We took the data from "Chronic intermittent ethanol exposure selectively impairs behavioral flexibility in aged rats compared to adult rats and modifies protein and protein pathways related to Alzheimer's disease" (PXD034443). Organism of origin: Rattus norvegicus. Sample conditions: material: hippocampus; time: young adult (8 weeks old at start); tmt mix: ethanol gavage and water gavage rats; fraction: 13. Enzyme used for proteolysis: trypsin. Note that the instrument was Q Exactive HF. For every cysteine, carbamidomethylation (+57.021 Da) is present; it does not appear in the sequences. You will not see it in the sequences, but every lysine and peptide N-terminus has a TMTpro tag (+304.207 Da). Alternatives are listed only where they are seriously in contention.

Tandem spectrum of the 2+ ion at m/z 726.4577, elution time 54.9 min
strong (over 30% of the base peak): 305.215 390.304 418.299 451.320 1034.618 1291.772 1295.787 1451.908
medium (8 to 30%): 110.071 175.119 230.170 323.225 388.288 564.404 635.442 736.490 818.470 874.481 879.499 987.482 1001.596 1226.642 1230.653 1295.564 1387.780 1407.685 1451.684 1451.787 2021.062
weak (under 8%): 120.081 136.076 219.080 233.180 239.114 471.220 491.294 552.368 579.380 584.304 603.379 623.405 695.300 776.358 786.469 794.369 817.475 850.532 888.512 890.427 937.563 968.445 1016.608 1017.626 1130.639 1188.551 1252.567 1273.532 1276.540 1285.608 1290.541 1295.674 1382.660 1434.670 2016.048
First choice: IPSNTALK
Match confidence: 99%
PTMs: only the fixed ones | Matched intensity: 52% | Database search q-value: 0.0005 | Order not fixed by the main ion series: none
Peak annotations:
305.215 tag ion
390.304 a(1)
418.299 b(1)
451.320 y(1)
471.220 internal PSNTA
564.404 y(2)
584.304 internal PSNTAL
635.442 y(3)
736.490 y(4)
817.475 b(5)
850.532 y(5)
888.512 b(6)
937.563 y(6)
1001.596 b(7)
1016.608 y(7)-H2O
1034.618 y(7)
1451.908 precursor